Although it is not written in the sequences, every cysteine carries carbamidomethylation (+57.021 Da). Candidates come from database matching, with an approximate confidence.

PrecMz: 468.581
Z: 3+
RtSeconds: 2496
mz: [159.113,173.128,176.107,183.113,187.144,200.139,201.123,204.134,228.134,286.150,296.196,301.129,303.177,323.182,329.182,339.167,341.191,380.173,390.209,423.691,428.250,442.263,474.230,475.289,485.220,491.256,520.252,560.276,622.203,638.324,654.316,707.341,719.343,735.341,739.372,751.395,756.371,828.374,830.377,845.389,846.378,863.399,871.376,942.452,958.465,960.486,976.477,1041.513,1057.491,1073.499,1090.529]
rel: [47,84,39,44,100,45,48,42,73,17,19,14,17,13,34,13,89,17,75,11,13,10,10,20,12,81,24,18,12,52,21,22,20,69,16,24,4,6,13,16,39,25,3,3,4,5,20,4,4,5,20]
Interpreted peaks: none made
ID: no reliable match
Precursor neutral mass: 1402.721 Da

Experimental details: Sample: Salmo salar. Experimental condition: material: blood plasma. Digestion: trypsin. Source instrument: Q Exactive.